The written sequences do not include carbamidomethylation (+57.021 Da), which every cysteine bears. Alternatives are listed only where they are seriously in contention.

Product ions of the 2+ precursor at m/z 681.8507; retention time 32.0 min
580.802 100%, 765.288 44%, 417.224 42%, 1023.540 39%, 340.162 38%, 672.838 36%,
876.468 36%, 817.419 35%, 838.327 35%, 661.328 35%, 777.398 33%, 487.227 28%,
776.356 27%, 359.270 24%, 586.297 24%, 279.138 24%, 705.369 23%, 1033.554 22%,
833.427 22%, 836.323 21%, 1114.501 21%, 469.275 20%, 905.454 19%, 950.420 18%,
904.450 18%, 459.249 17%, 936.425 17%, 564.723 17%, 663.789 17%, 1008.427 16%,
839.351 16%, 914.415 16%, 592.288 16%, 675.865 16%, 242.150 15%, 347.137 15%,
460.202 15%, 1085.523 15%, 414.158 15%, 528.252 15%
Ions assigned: 359.27 is y(3) +IVK | 777.40 is y(7) | 876.47 is y(8) +V | 1023.54 is y(9) +F | 580.80 is y(10)++ +H | 340.16 is b(3) +TTH | 487.23 is b(4) +F | 586.30 is b(5) +V | 672.84 is precursor-H2O++
Candidate sequences: {"TTHFVTDDSIVK": "very likely, 90%"}
Modifications: none; Backbone bonds with an ion: 5 of 11; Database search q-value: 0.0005; Neutral mass: 1361.687 Da; Stretches of unproven order: T6-S9, I10-K12

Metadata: Source species: Adineta vaga. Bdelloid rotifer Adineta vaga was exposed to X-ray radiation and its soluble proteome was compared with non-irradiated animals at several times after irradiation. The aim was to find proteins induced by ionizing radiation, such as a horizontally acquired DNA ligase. Experimental condition: material: whole animal soluble protein extract. The protease here was trypsin. Mass spectrometer: timsTOF Pro.